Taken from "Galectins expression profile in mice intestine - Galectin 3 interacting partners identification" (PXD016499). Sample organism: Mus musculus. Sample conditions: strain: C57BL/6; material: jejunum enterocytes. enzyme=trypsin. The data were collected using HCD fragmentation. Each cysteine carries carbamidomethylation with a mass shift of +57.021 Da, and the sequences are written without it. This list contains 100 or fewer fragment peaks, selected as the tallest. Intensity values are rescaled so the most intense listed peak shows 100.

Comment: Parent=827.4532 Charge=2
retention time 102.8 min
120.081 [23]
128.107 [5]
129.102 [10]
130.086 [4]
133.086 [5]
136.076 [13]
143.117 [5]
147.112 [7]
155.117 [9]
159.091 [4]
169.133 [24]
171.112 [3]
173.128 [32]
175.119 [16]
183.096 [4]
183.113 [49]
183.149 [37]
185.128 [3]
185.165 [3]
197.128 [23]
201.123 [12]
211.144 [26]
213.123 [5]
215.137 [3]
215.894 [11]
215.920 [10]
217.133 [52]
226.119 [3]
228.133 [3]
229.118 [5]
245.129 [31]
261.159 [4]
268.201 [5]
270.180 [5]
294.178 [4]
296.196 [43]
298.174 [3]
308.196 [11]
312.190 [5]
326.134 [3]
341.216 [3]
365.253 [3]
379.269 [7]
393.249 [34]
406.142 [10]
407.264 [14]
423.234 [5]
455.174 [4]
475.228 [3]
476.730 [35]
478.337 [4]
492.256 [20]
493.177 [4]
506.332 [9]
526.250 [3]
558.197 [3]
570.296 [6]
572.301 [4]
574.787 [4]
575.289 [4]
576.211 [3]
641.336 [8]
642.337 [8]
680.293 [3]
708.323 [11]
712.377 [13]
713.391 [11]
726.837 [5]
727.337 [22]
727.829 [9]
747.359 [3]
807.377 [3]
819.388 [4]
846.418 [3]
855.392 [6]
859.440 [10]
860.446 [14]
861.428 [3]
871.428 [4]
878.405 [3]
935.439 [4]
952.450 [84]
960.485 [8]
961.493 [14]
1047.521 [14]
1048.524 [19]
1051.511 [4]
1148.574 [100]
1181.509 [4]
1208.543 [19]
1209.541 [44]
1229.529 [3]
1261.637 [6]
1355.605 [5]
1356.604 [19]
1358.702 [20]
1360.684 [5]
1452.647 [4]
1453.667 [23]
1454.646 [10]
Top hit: (+26)-VGLPLPVPFSEPGYR, probability 90%
Calculated monoisotopic mass: 1652.8926 Da
Share of listed intensity explained: 43%
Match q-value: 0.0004
Neutral mass: 1652.892 Da
Residues whose order the peaks leave open: V1-G2, S10-E11, P12-Y14
Fragment assignments:
- y10+, 1148.574
- y8+, 952.450
- b2+, 183.113
- b3+, 296.196
- y8++, 476.730
- b4+, 393.249
- imm. F, 120.081
- y4+, 492.256
- y12+, 1358.702
- y1+, 175.119
- int PLPV, 407.264
- imm. Y, 136.076
- y6+, 708.323
- int PLP, 308.196
- b5+, 506.332
- a2+, 155.117
- y7+, 855.392
- y11+, 1261.637
- a3+, 268.201
- y9+, 1051.511
- a5+, 478.337
- y10++ iso1, 575.289
- int PVP, 294.178
- y10++, 574.787
- a4+, 365.253
- y4-NH3+, 475.228